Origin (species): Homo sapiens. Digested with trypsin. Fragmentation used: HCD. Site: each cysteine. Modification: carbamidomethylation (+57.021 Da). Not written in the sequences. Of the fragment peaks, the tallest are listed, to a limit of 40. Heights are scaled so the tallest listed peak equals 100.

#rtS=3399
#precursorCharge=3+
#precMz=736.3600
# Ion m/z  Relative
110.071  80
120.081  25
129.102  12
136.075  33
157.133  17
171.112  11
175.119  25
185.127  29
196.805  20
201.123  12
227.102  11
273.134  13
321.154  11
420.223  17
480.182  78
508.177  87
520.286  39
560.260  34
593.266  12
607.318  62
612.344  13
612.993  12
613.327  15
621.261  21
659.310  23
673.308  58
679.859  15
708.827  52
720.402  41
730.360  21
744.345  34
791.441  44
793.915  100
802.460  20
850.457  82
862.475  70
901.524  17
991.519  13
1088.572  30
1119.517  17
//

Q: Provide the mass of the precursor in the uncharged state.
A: It is 2206.058 Da, since (m/z − 1.00728) × 3 gives that value.

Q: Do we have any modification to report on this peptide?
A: Yes. The peptide carries the following: cyclisation to pyroglutamate on the N-terminus.

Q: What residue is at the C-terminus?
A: R, that is, arginine.

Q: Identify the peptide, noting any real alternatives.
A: {"[-17.0265]-QDSGHLDLRNPEAALSPTFR": "probable"}

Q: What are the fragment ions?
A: 110.071 imm. H, 120.081 imm. F, 157.133 internal AL-CO, 175.119 y1, 185.127 internal AL, 201.123 internal LS, 227.102 internal PE, 480.182 a5, 508.177 b5, 520.286 y4, 560.260 b10^2, 593.266 a6, 607.318 y5, 621.261 b6, 673.308 b12^2, 679.859 y12^2, 708.827 b13^2, 720.402 y6, 730.360 parent-H2O^3, 744.345 b14^2, 791.441 y7, 793.915 y14^2, 850.457 y15^2, 862.475 y8, 991.519 y9, 1088.572 y10, 1119.517 b10

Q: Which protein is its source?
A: N(6)-adenosine-methyltransferase catalytic subunit METTL3 (METTL3, Q86U44), residues 28 to 47.